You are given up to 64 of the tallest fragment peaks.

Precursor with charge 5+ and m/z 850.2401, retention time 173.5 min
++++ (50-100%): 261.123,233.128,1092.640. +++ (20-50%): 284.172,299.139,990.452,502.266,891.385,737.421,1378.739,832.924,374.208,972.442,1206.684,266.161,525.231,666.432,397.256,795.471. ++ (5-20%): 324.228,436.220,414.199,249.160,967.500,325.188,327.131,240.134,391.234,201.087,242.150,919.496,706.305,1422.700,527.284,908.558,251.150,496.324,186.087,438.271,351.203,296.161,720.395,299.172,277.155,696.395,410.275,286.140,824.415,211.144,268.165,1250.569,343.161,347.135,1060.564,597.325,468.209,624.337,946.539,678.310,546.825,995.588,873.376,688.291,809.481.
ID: EALGDGYGQVPYIQPGLGLANLAHDAYEKNPSIEGLVLHK
Conf.: very likely
Close rivals: none
Modified residues: none | Molecular formula: C192H296N50O59 | Calculated mass: 4246.1699 Da | Precursor mass error: -1.4 ppm | Explained intensity: 53% | Bonds covered: 15 of 39 | Precursor neutral mass: 4246.164 Da | Order not shown by the fragments: E1-A2, L3-Y7, G8-Q9, P11-Y12, I13-Q14, P15-K29, G35-L36, H39-K40
Assigned peaks:
201.09 b2
242.15 ALG internal
266.16 y2-H2O
268.17 PGL internal
284.17 y2
286.14 LGD internal
296.16 b3-H2O
299.17 LAN internal
325.19 QVP internal
343.16 LGDG internal
374.21 PYI internal
397.26 y3
438.27 PGLGL internal
468.21 b5-H2O
496.32 y4
502.27 PYIQ internal
525.23 b6-H2O
546.83 y10 2+
597.33 PSIEGL internal
666.43 y6
678.31 a7
688.29 b7-H2O
706.31 b7
795.47 y7
873.38 b9-H2O
891.39 b9
908.56 y8
919.50 y26 3+
972.44 b10-H2O
990.45 b10
995.59 y9
1092.64 y10
1206.68 y11
1250.57 b12
1378.74 y26 2+

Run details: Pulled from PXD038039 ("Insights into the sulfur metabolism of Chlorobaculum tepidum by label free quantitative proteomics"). In terms of species, the sample is from Chlorobaculum tepidum TLS. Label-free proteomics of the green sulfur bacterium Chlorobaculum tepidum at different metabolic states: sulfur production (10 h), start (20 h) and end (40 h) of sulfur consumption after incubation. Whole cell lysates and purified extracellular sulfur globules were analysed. Conditions of this sample: material: whole cell lysate; time: 40 hours post incubation. Enzymatic digestion was performed using trypsin. Fragmentation method: HCD.